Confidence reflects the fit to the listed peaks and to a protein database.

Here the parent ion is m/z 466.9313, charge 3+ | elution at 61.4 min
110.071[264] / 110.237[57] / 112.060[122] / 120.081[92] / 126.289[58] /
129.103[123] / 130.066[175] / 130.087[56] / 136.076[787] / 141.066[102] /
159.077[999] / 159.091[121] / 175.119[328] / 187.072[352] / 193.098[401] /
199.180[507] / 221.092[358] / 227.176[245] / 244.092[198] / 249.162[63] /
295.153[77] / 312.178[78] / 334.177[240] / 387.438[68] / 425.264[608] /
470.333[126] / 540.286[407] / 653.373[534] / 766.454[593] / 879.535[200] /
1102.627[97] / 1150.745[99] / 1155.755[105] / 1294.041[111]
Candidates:
1. DAGYLILLDIHR [very strong, 99%]
Modified residues: none
Calculated monoisotopic mass: 1397.7667 Da
Matched intensity: 82%
Cleavages seen: 9 of 11
Protein: Purine-binding chemotaxis protein (cheW-2, S6A4K9)
Position in protein: 144-155
Neutral mass: 1397.772 Da
Order taken from the database: D1-A2, Y4-L5
Matched peaks: y1 +R = 175.119, y2 +H = 312.178, y3 +I = 425.264, y4 +D = 540.286, y5 +L = 653.373, y6 +L = 766.454, y7 +I = 879.535, b2 +DA = 187.072, b3 +G = 244.092, y2-17 = 295.153, a2 = 159.077, int(GY-28) = 193.098, int(LI-28) = 199.180, int(GY) = 221.092, int(LI) = 227.176, int(GYL) = 334.177, Imm-H = 110.071, Imm-Y = 136.076

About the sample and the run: The sample: organism: Treponema pedis; material: cell pellet. The peptides come from proteins digested with trypsin. These spectra were measured on Q Exactive.